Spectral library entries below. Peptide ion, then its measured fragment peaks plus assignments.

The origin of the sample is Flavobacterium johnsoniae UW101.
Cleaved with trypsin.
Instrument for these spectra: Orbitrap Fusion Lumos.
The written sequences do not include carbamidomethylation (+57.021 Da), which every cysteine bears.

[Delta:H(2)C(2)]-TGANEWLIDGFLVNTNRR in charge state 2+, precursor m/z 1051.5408
175.12/13 (y1)
177.15/3
185.09/3 (b2)
194.31/4
251.08/4
256.13/9 (b3)
278.79/3
300.24/4
311.59/3
370.17/11 (b4)
425.06/4
455.19/9
471.22/4
482.19/5 (b5-NH3)
499.22/30 (b5)
538.80/100 (y9²⁺)
545.15/4
641.27/9
643.33/7 (y5-NH3)
644.47/4
657.30/4 (a6)
685.29/18 (b6)
742.40/7 (y6-NH3)
798.38/7 (b7)
802.44/12 (y13²⁺)
902.49/7
915.97/4
920.49/9
947.76/4
988.01/10 (y17²⁺)
1008.52/5
1017.53/5
1021.51/7
1029.53/59
1035.53/4
1043.04/10 (precursor-NH3²⁺)
1047.79/4
1059.57/15 (y9-NH3)
1076.60/33 (y9)
1174.60/17 (y10-NH3)
1287.68/14 (y11-NH3)
1399.76/4
1400.76/14 (y12-NH3)
1417.79/5 (y12)
Probability correct: 85%

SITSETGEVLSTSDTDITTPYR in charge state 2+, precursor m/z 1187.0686
173.13/30 (a2)
175.12/18 (y1)
201.12/14 (b2)
218.51/9
265.69/9
281.46/9
288.12/10 (int. ETG)
300.12/11 (int. TSE-H2O)
302.17/20 (b3)
318.13/12 (int. TSE)
353.18/9
364.97/9
388.15/11
401.16/10
418.21/19 (y3-NH3)
419.18/13 (int. TSET)
433.22/8
435.24/38 (y3)
486.18/11
518.18/9
536.28/15 (y4)
607.53/9
637.33/32 (y5)
658.31/13 (b7-H2O)
699.48/9
750.42/59 (y6)
787.35/18 (b8-H2O)
886.41/13 (b9-H2O)
966.49/43 (y8)
1006.25/10
1081.51/20 (y9)
1168.55/37 (y10)
1269.59/42 (y11)
1306.65/14
1322.62/11
1338.62/16 (y12-H2O)
1356.63/93 (y12)
1388.20/9
1425.67/11
1469.71/100 (y13)
1532.77/9
1568.78/38 (y14)
1621.78/11
1754.85/16 (y16)
1855.90/21 (y17)
Probability correct: 99%